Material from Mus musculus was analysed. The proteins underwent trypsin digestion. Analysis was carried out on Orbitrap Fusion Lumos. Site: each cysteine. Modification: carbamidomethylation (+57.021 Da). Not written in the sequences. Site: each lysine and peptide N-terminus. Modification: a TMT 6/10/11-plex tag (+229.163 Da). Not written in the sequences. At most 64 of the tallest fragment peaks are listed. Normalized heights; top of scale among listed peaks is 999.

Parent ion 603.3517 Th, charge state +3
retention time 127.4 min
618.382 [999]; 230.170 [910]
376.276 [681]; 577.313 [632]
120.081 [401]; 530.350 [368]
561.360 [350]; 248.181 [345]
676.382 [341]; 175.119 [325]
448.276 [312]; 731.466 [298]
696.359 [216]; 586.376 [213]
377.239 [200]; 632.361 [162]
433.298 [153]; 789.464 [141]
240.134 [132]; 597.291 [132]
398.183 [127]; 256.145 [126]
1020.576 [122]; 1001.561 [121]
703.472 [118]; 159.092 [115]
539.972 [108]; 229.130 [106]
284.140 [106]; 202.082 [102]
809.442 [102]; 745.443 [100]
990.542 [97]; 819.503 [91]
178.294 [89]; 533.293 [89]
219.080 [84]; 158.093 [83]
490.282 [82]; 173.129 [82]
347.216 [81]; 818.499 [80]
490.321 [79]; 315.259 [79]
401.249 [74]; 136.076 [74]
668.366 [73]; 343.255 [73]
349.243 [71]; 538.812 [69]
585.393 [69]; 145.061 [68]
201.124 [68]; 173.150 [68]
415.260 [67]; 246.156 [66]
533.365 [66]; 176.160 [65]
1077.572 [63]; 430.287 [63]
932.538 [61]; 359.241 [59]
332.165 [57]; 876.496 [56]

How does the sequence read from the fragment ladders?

A precursor at m/z 603.3517 with charge 3+ means a neutral mass of 1807.033 Da.

y ladder, read from the C-terminal end, beginning with water plus a proton (19.018):
y1 175.119: +156.101 = R
y2 246.156: +71.037 = A
y3 359.241: +113.085 = L/I
y4 490.282: +131.041 = M
y5 577.313: +87.031 = S
y6 676.382: +99.069 = V
y7 789.464: +113.082 = L/I
y8 876.496: +87.032 = S
y? 990.542: +114.046 = tentatively N, or G + G
y? 1077.572: +87.030 = S
MH+ minus the last y ion: 730.47 = an unresolved gap

b-ion series, N-terminus onward, starting at 1.007 (a proton):
b1 377.239: +376.232 = F with the terminal +229.16
b2 448.276: +71.037 = A
b3 561.360: +113.084 = L/I
b4 618.382: +57.022 = G
b5 731.466: +113.084 = L/I
b6 818.499: +87.033 = S
b? 932.538: +114.039 = tentatively N, or G + G

These steps get as far as FALGLS<gap 114.039>SLVSMLAR, leaving the gaps open. I and L are not distinguished.

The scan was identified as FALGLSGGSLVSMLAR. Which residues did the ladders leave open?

114.039: GG, 114.043 by calculation
The peptide's calculated mass is 1807.023 Da.

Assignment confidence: almost certain
What each peak is: Imm-F 120.081 | internal-SG 145.061 | y1-17 158.093 | internal-LS-28 173.129 | y1 175.119 | internal-LS 201.124 | internal-SGG 202.082 | internal-SM 219.080 | y2-17 229.130 | intact tag 230.170 | y2 246.156 | internal-SML 332.165 | a1 349.243 | y3 359.241 | b1 377.239 | b2 448.276 | y4 490.282 | a3 533.365 | b3 561.360 | y5 577.313 | b4 618.382 | y6 676.382 | a5 703.472 | b5 731.466 | y7 789.464 | b6 818.499 | y8 876.496 | b8 932.538 | y10 990.542 | b9-18 1001.561 | y11 1077.572